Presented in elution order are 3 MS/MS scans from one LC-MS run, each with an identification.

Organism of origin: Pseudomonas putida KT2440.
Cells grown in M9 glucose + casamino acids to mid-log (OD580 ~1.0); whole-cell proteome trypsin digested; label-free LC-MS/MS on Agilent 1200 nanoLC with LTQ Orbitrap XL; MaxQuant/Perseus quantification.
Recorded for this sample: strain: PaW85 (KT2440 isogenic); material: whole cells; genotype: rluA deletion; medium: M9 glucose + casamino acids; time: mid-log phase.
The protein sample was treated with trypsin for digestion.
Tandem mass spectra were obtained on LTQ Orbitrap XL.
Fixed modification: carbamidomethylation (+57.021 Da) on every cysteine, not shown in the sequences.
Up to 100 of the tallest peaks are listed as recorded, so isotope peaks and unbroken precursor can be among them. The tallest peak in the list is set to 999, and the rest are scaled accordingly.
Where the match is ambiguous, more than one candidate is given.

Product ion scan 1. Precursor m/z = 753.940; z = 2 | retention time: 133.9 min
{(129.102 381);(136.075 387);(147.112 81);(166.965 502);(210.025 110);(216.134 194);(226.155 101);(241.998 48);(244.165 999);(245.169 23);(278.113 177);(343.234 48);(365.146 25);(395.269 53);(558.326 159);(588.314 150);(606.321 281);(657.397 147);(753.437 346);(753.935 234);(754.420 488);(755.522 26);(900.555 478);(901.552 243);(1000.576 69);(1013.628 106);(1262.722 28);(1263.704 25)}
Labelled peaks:
y1: 147.112
y2: 244.165
y3: 343.234
y8: 900.555
y9: 1013.628
b2: 278.113
b3: 365.146
b5: 606.321
b9: 1000.576
b11: 1262.722
y1-H2O: 129.102
y2-H2O: 226.155
b5-H2O: 588.314
parent++: 753.437
internal SK: 216.134
internal PVVVY: 558.326
internal PVVVYV: 657.397
imm Y: 136.075
y2 M+1: 245.169
parent++ M+1: 753.935
y8 M+1: 901.552
Best match: YNSKLPVVVYVPK isolated at M+1
Conf.: 0.99
Share of listed intensity explained: 79% | Bond coverage: 8 of 12 | Protein match: Ecotin (eco, Q88IC7) | Precursor neutral mass: 1505.865 Da (M+1 peak)

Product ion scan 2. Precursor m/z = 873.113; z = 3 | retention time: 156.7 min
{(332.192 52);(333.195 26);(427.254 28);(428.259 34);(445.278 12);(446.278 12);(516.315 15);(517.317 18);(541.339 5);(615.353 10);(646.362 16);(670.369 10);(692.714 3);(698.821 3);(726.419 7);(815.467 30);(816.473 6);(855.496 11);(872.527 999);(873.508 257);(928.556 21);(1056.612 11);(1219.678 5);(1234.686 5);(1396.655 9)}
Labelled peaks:
y5: 615.353
y7: 815.467
y8: 928.556
y9: 1056.612
y10: 1219.678
b4: 428.259
b6: 670.369
b13: 1396.655
b13++: 698.821
y7 M+1: 816.473
Best match: SRLAQNPQDDEAAYQLSIQQLAR isolated at M+2
Conf.: 0.90
Share of listed intensity explained: 9% | Bond coverage: 7 of 22 | Protein match: Thioredoxin (trx, Q88QI2) | Precursor neutral mass: 2616.317 Da (M+2 peak)

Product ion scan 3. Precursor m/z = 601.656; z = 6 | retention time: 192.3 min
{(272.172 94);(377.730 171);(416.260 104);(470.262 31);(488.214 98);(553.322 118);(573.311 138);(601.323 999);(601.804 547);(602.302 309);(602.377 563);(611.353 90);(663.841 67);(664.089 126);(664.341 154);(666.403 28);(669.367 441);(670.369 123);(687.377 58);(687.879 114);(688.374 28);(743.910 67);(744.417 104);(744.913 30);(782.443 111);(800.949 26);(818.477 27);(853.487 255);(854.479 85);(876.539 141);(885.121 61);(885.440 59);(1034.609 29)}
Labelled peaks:
y3: 416.260
y4: 553.322
y5: 666.403
y7: 876.539
y9: 1034.609
b6: 669.367
b7: 782.443
b8: 853.487
y12-H2O++: 687.879
y13-H2O++: 744.417
b6 M+1: 670.369
y12-H2O++ M+1: 688.374
y13-H2O++ M+1: 744.913
Best match: LVRGENLAVGYFAQHQLDSLDDKASPLLHLQR isolated at M+1
Conf.: 0.85
Share of listed intensity explained: 30% | Bond coverage: 8 of 31 | Protein match: Probable ATP-binding protein YheS (yheS, Q88RD6) | Precursor neutral mass: 3603.892 Da (M+1 peak)